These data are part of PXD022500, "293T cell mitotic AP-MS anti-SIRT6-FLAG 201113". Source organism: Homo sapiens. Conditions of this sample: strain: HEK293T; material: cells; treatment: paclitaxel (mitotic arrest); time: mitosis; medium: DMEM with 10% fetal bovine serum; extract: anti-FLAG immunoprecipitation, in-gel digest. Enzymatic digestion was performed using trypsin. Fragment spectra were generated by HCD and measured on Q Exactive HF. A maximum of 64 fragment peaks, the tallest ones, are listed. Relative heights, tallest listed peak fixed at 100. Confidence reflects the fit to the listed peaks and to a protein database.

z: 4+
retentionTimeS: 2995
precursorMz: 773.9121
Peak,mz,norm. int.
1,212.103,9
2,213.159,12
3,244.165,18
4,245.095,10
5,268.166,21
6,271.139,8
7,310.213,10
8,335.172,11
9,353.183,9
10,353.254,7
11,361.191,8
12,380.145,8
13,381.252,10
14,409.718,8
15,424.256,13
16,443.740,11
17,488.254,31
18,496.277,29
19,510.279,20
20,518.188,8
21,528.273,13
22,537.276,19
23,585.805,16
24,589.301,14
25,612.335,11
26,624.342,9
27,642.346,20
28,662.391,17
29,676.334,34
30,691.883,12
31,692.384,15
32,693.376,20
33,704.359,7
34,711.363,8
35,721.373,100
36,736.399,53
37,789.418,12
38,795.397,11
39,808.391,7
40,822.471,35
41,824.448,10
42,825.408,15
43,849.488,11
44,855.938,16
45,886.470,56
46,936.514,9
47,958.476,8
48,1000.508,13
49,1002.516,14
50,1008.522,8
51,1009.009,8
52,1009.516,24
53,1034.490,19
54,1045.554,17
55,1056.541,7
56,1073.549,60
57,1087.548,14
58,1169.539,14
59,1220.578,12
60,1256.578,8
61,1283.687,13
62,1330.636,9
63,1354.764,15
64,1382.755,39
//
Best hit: RPQQPNPPSAPLVPGLLDQSNPLSTPM(ox)PK (near certain)
Modifications: oxidation on M27
Mass error: +2.2 ppm
Species: Homo sapiens
Order not shown by the fragments: R1-Q4, P5-N6, P8-S9, P14-L17, D18-Q19, P26-M27, P28-K29
Identified fragments:
mz,ion
212.103,internal PN
213.159,internal LV
244.165,y2
245.095,internal PM(ox)
268.166,internal PGL
310.213,internal PLV
353.183,internal PPSA
361.191,b6^2
381.252,internal APLV
409.718,b7^2
424.256,y4-64
443.740,y8^2
488.254,y4
496.277,internal PGLLD
510.279,b4
528.273,b10-18^2
537.276,b10^2
585.805,b11^2
589.301,y5
612.335,y6-64
642.346,b12^2
676.334,y6
691.883,b13^2
692.384,b13^2+i
693.376,a6
721.373,b6
789.418,y7
822.471,y8-64
855.938,y16^2
886.470,y8
936.514,y9-64
1000.508,y9
1002.516,b9
1045.554,a10
1073.549,b10
1087.548,y10
1283.687,b12
1330.636,y12
1354.764,a13
1382.755,b13